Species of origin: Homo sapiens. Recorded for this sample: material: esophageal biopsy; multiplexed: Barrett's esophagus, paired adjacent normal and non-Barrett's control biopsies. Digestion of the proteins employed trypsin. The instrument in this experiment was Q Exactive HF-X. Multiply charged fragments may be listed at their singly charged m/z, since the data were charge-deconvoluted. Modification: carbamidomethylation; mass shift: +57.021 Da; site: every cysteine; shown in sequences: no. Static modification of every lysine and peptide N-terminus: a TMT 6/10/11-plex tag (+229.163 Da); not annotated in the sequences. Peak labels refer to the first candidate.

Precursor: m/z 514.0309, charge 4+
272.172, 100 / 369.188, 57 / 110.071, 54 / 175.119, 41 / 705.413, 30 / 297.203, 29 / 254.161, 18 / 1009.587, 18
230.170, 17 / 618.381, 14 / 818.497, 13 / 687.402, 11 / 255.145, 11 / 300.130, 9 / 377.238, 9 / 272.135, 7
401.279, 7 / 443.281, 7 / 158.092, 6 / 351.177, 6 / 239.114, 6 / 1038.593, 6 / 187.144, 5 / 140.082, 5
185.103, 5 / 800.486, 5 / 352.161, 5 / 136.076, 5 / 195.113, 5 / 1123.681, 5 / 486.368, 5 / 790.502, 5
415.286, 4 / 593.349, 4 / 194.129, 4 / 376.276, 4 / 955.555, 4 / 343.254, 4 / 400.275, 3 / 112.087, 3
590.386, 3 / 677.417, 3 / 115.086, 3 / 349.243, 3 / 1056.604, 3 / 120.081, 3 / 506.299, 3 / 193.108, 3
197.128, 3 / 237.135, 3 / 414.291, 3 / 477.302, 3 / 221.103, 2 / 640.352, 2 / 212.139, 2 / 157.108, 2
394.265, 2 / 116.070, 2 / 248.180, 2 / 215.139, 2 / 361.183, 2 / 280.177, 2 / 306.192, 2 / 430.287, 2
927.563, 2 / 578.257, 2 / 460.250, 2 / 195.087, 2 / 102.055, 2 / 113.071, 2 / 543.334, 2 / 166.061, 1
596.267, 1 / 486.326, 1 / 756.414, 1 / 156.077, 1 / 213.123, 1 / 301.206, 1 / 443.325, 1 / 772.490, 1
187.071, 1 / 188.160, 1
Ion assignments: 175.119: y1+ | 272.172: y2+ | 640.352: y5+ | 377.238: b1+ | 618.381: b3+ | 705.413: b4+ | 818.497: b5+ | 955.555: b6+ | 1056.604: b7+ | 157.108: y1-H2O+ | 158.092: y1-NH3+ | 254.161: y2-H2O+ | 255.145: y2-NH3+ | 369.188: y3-H2O+ | 687.402: b4-H2O+ | 800.486: b5-H2O+ | 1038.593: b7-H2O+ | 349.243: a1+ | 477.302: a2+ | 590.386: a3+ | 677.417: a4+ | 790.502: a5+ | 927.563: a6+ | 187.144: int. TL-CO | 197.128: int. TL-H2O | 215.139: int. TL | 221.103: int. HT-H2O | 239.114: int. HT | 272.135: int. RD | 102.055: immonium E | 110.071: immonium H | 112.087: immonium R-NH3 | 120.081: immonium F | 230.170: whole tag
Likeliest peptide: FQLSIHTLEDPRDPR
P(correct): 99%
Modifications: only the fixed ones; Formula: C88[13C]4H146N25[15N]O27; Theoretical neutral mass: 2052.0955 Da; Backbone bonds with an ion: 9 of 14; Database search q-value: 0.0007; Protein match: Potassium-transporting ATPase alpha chain 1 (ATP4A, P20648); Location: 499-513; Observed mass: 2052.094 Da; Order not shown by the fragments: Q2-L3, L8-D10, P11-D13